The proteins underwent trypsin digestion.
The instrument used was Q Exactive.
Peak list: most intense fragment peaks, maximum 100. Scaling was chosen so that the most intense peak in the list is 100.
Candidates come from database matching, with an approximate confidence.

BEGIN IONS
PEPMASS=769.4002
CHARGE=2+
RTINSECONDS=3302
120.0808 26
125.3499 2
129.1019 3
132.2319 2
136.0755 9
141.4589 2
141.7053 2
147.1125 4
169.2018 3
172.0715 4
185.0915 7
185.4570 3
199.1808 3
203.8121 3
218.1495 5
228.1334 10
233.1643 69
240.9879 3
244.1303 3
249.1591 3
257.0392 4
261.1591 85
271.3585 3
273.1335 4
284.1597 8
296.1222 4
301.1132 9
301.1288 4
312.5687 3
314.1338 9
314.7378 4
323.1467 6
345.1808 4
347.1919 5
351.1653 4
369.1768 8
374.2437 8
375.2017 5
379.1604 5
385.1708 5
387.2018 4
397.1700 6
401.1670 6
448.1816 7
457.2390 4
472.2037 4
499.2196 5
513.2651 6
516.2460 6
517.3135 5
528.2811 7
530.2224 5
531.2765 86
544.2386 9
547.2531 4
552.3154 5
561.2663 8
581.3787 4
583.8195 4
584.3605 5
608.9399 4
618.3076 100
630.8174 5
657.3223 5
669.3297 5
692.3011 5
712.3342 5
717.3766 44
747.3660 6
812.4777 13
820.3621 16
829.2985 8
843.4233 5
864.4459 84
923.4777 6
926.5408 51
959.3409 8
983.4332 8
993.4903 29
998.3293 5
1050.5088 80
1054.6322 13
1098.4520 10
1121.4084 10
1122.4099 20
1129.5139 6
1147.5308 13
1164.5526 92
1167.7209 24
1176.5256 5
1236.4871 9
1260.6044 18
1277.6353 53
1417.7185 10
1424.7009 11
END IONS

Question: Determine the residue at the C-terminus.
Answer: Lysine, K.

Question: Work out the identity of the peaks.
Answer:
mz,ion
147.1125,y1
218.1495,y2
347.1919,y3
531.2765,y5
618.3076,y6
717.3766,y7
864.4459,y8
993.4903,y9
1050.5088,y10
1164.5526,y11
1277.6353,y12
1424.7009,y13
261.1591,b2
374.2437,b3
129.1019,y1-H2O
513.2651,y5-H2O
1147.5308,y11-NH3
1260.6044,y12-NH3
528.2811,b5-NH3
657.3223,b6-NH3
233.1643,a2
172.0715,int. NG
185.0915,int. SP
228.1334,int. LN
284.1597,int. VSP
296.1222,int. PSE-H2O
301.1132,int. NGE
314.1338,int. PSE
375.2017,int. FLN
385.1708,int. PSEA
401.1670,int. SPSE
448.1816,int. NGEF
120.0808,immonium F

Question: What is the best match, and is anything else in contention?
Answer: IFLNGEFVSPSEAK (99%)

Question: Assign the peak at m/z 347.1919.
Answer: m/z 347.1919 represents y3, namely the last 3 residues (EAK), charge 1+.